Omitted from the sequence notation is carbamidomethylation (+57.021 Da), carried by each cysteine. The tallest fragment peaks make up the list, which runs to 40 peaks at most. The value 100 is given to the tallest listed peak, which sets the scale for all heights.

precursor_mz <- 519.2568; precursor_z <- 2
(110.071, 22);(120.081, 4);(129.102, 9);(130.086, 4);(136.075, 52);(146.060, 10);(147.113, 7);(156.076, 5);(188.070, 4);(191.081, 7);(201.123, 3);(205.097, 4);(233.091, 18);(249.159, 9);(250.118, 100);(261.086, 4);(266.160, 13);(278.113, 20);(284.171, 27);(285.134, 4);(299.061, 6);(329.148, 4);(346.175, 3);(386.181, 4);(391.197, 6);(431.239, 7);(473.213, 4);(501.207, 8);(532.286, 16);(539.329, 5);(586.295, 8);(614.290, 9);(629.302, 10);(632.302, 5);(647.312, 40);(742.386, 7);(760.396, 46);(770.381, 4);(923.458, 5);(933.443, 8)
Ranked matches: {"NYIDTFHK": "confident, 99%"}
Modified residues: none | Matched intensity: 78% | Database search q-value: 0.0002 | From protein: Calpain-B-like isoform X1 (LOC116292719, A0A6P8HTG6) | Location: 350-357 | Precursor neutral mass: 1036.499 Da | Stretches of unproven order: none
Peak assignments: {"imm(H)": 110.071, "imm(F)": 120.081, "y1-18": 129.102, "y1-17": 130.086, "imm(Y)": 136.075, "y1": 147.113, "a2": 250.118, "b2-17": 261.086, "y2-18": 266.160, "b2": 278.113, "y2": 284.171, "int(FH)": 285.134, "int(TFH)": 386.181, "b3": 391.197, "y3": 431.239, "int(DTFH)": 501.207, "y4": 532.286, "y5-18": 629.302, "y5": 647.312, "y6-18": 742.386, "y6": 760.396, "y7": 923.458}

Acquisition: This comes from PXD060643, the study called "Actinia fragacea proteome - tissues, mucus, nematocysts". Species of origin: Actinia fragacea. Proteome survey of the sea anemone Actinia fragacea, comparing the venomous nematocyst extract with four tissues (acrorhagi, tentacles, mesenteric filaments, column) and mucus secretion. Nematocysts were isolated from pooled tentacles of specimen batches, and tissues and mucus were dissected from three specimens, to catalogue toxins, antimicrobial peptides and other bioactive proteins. Conditions of this sample: material: nematocysts; extract: SDT buffer protein extract, trypsin digest. Proteins were subjected to digestion with trypsin. The instrument used was Q Exactive HF.